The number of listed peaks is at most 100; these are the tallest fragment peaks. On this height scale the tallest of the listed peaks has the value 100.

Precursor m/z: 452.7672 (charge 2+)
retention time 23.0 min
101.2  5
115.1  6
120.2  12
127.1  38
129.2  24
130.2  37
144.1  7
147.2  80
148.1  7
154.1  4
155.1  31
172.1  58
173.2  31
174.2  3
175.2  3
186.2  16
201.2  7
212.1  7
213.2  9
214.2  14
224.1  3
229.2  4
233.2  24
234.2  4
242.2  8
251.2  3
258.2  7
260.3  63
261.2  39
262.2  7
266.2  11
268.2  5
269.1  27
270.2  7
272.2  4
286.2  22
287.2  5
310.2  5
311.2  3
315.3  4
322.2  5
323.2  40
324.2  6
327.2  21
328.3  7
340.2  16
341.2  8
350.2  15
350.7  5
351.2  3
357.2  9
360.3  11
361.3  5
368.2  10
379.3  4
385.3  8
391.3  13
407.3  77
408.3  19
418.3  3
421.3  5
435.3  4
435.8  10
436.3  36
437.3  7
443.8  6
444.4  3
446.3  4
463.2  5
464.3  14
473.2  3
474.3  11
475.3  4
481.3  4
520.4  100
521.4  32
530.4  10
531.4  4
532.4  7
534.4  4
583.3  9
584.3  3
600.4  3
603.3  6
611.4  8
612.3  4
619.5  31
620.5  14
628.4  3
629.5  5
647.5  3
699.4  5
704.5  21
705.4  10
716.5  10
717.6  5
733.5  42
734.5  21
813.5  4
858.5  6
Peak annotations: y1 +K (147.2) | y2 +I (260.3) | y3 +F (407.3) | y4 +L (520.4) | y5 +V (619.5) | y6 +N (733.5) | b2 +GN (172.1) | b3 +N (286.2) | b4 +V (385.3) | y1-H2O (129.2) | y1-NH3 (130.2) | y2-H2O (242.2) | y6-NH3 (716.5) | b2-H2O (154.1) | b2-NH3 (155.1) | b3-H2O (268.2) | b3-NH3 (269.1) | b4-NH3 (368.2) | b5-NH3 (481.3) | b6-NH3 (628.4) | a2 (144.1) | a3 (258.2) | a4 (357.2) | immonium F (120.2) | y3 M+1 (408.3) | y4 M+1 (521.4) | y5 M+1 (620.5) | y6-NH3 M+1 (717.6) | y6 M+1 (734.5)
ID: GNNVLFIK (99%)
Molecular formula: C42H69N11O11 | Calculated monoisotopic mass: 903.5178 Da | Mass error: +2.3 ppm | Intensity explained: 54% | Bonds covered: 6 of 7 | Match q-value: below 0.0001 | Protein: Like-Sm ribonucleoprotein core (Nmar_0086, A9A125) | Protein positions: 69-76 | Residues whose order the peaks leave open: G1-N2

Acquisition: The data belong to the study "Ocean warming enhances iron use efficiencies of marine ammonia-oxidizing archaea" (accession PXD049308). In terms of species, the sample is from Nitrosopumilus maritimus SCM1. Experimental condition: strain: SCM1; material: whole cells; medium: trace metal clean medium with 1 mM ammonia. Protease: trypsin. Instrument of acquisition: Orbitrap Fusion. MS2 resolution: low (0.5 m/z tolerance).